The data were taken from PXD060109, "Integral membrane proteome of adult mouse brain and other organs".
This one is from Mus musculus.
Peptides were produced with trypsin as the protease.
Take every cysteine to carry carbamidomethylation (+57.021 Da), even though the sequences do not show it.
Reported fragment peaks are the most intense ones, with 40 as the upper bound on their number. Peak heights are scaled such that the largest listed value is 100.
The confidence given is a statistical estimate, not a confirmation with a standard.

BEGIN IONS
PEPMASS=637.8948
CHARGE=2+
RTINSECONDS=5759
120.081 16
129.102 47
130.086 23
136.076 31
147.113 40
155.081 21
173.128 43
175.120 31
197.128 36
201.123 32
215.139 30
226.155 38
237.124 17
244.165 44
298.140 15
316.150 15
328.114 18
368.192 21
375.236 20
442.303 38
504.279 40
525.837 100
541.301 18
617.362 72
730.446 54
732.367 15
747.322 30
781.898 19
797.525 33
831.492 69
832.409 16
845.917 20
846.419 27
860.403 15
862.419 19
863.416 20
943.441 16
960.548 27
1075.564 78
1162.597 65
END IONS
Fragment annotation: y1 = 147.11, y4 = 442.30, y7 = 797.53, y10 2+ = 525.84, y1-H2O = 129.10, y1-NH3 = 130.09, a2 = 197.13, internal PGVN = 368.19
Rank 1: [-17.0265]-QLPGVNIKPVVK
How sure: 90%
PTMs: cyclisation to pyroglutamate on the N-terminus | Elemental formula: C60H103N15O15 | Theoretical neutral mass: 1273.7758 Da | Precursor mass error: -0.6 ppm | Share of listed intensity explained: 25% | Bond coverage: 4 of 11 | Protein match: Dysferlin (Dysf, Q9ESD7) | Residues: 233-244 | Precursor neutral mass: 1273.775 Da
Another precursor seems to contribute: LSDETLLEISR (2+, m/z 638.34): y1 = 175.12, b2 = 201.12, b3 = 316.15, y3 = 375.24, y4 = 504.28, y5 = 617.36, y6 = 730.45, y7 = 831.49, y9 = 1075.56, y10 = 1162.60